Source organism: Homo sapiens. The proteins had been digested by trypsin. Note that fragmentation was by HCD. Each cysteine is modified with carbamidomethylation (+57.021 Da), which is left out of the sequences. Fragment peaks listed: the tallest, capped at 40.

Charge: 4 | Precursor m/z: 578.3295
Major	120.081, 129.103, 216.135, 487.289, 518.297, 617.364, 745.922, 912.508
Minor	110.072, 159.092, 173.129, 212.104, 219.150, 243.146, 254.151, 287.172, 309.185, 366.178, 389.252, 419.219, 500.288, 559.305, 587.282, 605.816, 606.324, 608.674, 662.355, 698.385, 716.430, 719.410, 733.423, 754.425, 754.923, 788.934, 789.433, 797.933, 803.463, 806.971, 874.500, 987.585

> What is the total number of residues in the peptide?
Peptide length = 21 residues.

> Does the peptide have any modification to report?
No.

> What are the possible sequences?
SKASLPNFLDHIIASVVENKK
Confidence: very high, 99%

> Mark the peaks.
110.072 [H immonium], 120.081 [F immonium], 129.103 [y(1)-H2O], 212.104 [int. PN], 216.135 [b(2)], 243.146 [int. NK], 287.172 [b(3)], 309.185 [y(5)²⁺], 366.178 [int. LDH], 389.252 [y(3)], 487.289 [b(5)], 500.288 [y(4)-H2O], 518.297 [y(4)], 587.282 [int. PNFLD], 605.816 [b(11)²⁺], 608.674 [y(16)³⁺], 617.364 [y(5)], 662.355 [b(12)²⁺], 698.385 [b(7)], 716.430 [y(6)], 733.423 [y(13)²⁺], 754.425 [b(14)²⁺], 754.923 [b(14)²⁺ M+1], 788.934 [b(15)-H2O²⁺], 789.433 [b(15)-H2O²⁺ M+1], 797.933 [b(15)²⁺], 803.463 [y(7)], 874.500 [y(8)], 912.508 [y(16)²⁺], 987.585 [y(9)]

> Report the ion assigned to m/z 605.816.
At m/z 605.816 the ion is b(11)²⁺, which denotes the first 11 residues (SKASLPNFLDH), charge 2+.

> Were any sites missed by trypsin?
2 skipped, after K2 and K20.

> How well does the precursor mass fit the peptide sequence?
Compared with the calculated m/z (578.3259), the error amounts to +6.3 ppm.

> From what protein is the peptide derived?
Lysine-specific demethylase 3B (KDM3B, Q7LBC6), residues 1328 to 1348.